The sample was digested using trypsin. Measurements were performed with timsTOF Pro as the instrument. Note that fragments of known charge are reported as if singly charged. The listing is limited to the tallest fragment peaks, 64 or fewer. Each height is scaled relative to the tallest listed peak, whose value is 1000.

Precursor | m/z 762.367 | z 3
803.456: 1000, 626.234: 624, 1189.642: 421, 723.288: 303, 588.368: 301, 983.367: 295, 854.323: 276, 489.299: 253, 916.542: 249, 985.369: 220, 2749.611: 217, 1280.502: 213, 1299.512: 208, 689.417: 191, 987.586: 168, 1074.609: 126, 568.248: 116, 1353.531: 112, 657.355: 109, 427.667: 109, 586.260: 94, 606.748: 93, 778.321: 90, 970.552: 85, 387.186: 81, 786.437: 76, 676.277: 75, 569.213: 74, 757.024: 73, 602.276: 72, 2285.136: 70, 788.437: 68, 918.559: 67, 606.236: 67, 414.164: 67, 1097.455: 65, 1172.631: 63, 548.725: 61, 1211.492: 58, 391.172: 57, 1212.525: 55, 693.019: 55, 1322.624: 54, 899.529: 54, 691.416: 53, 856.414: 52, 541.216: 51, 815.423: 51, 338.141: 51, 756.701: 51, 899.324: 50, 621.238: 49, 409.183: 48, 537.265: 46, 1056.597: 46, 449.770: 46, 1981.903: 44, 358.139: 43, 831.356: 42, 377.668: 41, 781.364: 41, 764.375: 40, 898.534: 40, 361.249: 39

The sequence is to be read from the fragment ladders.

The precursor at m/z 762.367 with charge 3+ has a neutral mass of 2284.079 Da.

y series, C-terminal residue first, counted from water plus a proton (19.018):
y(n) 361.249: +342.231 = an unread stretch
y(n) 489.299: +128.050 = Q
y(n) 588.368: +99.069 = V
y(n) 689.417: +101.049 = T
y(n) 803.456: +114.039 = N
y(n) 916.542: +113.086 = L/I
y(n) 987.586: +71.044 = A
y(n) 1074.609: +87.023 = S
y(n) 1189.642: +115.033 = D
Difference between MH+ and the last y ion: 1095.44 = an unread stretch

From a start of one proton (1.007), the b ions read from the N-terminal end:
b(n) 338.141: +337.134 = an unread stretch
b(n) 409.183: +71.042 = A
b(n) 569.213: +160.030 = C(+57.02)
b(n) 626.234: +57.021 = G
b(n) 723.288: +97.054 = P
b(n) 854.323: +131.035 = M
b(n) 983.367: +129.044 = E
b(n) 1211.492: +228.125 = possibly D + L/I, or E + V

Across the two ladders, b 983.367 to the complement of y 1189.642: 113.08 = L/I

These steps get as far as [337.134 Da]AC[Carbamidomethyl]GPMELDSALNTVQ[342.231 Da], leaving the gaps open. Read L as L or I.

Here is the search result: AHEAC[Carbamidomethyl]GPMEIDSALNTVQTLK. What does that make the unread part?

337.134 Da is AHE, whose residues add up to 337.139.
342.231 Da is TLK, whose residues add up to 342.227.
Total: 2284.083 Da calculated, 2284.079 Da from the precursor.

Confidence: very high, 99%
Peak labels: [(338.141, "b3"), (358.139, "PME internal"), (361.249, "y3"), (387.186, "IDSA internal"), (391.172, "b4-18"), (409.183, "b4"), (427.667, "b8^2"), (449.770, "y8-18^2"), (489.299, "y4"), (541.216, "a5"), (548.725, "b10^2"), (569.213, "b5"), (588.368, "y5"), (606.236, "b11^2"), (626.234, "b6"), (676.277, "b13-18^2"), (689.417, "y6"), (723.288, "b7"), (756.701, "p-17^3"), (786.437, "y7-17"), (803.456, "y7"), (854.323, "b8"), (898.534, "y8-18"), (899.529, "y8-17"), (916.542, "y8"), (970.552, "y9-17"), (983.367, "b9"), (987.586, "y9"), (1056.597, "y10-18"), (1074.609, "y10"), (1172.631, "y11-17"), (1189.642, "y11"), (1211.492, "b11"), (1280.502, "b12-18")]